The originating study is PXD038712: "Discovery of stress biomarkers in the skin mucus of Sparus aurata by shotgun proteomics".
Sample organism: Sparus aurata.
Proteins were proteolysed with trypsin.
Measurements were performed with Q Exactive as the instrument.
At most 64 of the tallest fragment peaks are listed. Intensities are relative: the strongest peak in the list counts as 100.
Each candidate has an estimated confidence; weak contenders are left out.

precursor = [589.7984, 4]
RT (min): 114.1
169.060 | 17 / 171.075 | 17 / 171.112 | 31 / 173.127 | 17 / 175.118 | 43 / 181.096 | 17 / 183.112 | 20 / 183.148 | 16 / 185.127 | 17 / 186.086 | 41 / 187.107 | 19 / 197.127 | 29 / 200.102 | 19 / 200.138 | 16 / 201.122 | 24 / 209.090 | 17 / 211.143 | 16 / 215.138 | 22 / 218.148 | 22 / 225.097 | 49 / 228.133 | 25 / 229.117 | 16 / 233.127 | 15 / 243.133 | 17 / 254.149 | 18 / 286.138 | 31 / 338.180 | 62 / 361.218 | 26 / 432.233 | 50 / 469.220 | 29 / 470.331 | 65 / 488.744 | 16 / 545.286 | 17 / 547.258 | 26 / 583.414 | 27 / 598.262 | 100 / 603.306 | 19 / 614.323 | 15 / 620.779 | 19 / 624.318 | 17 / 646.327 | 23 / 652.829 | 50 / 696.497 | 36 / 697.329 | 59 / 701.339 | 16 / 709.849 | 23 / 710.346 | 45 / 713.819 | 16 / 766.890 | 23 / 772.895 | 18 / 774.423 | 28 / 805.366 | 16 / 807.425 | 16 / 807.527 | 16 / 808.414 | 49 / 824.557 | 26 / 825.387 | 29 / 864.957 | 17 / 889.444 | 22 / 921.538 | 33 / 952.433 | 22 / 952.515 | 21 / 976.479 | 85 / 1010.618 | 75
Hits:
1. SHLMEVQLNGGTISDKVDWAR - 0.99
Modifications: none
Formula: C101H162N30O33S
Calculated mass: 2355.1641 Da
Explained intensity: 50%
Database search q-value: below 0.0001
Species: Sparus aurata
Neutral mass: 2355.164 Da
Interpreted peaks:
173.127 → int(IS-CO)
175.118 → y1
183.112 → int(IS-H2O)
197.127 → int(TI-H2O)
200.138 → int(VQ-CO)
201.122 → int(IS)
215.138 → int(TI)
225.097 → b2
228.133 → int(VQ)
229.117 → int(EV)
338.180 → b3
432.233 → y3
469.220 → b4
488.744 → y8++
545.286 → y9++
547.258 → y4
598.262 → b5
624.318 → y11++
646.327 → y5
652.829 → y12++
697.329 → b6
701.339 → y13-NH3++
709.849 → y13++
774.423 → y6
825.387 → b7
889.444 → y7
976.479 → y8